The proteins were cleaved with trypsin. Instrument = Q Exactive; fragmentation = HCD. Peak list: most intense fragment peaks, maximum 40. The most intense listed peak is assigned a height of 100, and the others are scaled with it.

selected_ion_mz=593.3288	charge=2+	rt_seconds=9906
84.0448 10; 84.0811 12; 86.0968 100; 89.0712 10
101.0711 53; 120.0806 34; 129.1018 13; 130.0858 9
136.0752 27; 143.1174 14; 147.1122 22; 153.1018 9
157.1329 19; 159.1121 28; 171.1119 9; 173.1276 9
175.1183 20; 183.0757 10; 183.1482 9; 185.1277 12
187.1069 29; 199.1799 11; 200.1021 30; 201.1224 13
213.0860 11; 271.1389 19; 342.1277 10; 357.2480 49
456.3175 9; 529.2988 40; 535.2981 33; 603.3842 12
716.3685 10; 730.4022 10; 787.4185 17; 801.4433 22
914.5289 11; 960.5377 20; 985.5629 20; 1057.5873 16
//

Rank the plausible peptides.
(cam)-APDELFVPIK
P(correct): 0.90

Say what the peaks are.
84.0448 immonium E-H2O; 84.0811 immonium K-NH3; 86.0968 immonium L/I; 101.0711 a1; 120.0806 immonium F; 129.1018 y1-H2O; 130.0858 y1-NH3; 147.1122 y1; 213.0860 PD internal; 342.1277 PDE internal; 357.2480 y3; 456.3175 y4; 529.2988 y9 2+; 603.3842 y5; 960.5377 y8; 1057.5873 y9

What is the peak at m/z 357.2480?
m/z 357.2480 is identified as y3, representing the last 3 residues (PIK), charge 1+.

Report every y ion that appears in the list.
y1, y3, y4, y5, y8 and y9.

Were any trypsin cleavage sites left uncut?
There are none.

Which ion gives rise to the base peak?
Assignment for m/z 86.0968: immonium L/I, i.e. the immonium ion of leucine or isoleucine.